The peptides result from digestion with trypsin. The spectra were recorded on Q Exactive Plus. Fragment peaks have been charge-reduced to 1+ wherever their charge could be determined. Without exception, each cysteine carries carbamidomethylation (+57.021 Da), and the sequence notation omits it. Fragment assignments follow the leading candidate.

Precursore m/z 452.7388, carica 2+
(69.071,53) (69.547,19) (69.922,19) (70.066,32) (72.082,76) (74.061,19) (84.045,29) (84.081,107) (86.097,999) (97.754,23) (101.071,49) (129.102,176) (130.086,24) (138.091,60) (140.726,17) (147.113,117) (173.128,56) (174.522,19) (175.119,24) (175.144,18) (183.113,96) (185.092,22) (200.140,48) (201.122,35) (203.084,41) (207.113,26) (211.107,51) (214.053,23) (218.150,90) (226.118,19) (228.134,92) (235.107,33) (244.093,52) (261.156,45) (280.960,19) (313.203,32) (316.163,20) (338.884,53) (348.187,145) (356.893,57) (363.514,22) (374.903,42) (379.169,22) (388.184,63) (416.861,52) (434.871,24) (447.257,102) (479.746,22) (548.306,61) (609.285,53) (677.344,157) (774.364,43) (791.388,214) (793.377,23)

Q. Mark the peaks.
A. 86.097 = immonium L/I; 791.388 = y7; 129.102 = y1-H2O; 677.344 = y6; 348.187 = y3; 147.113 = y1; 84.081 = immonium K-NH3; 447.257 = y4; 183.113 = internal TV-H2O; 228.134 = b2; 72.082 = immonium V; 548.306 = y5; 173.128 = internal TV-CO; 244.093 = internal NE; 211.107 = b2-NH3; 200.140 = a2; 261.156 = y2; 774.364 = y7-NH3; 201.122 = internal TV; 84.045 = immonium E-H2O; 130.086 = y1-NH3; 74.061 = immonium T

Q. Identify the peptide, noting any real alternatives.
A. INETVSNK, 99%

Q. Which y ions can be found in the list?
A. y1, y2, y3, y4, y5, y6 and y7.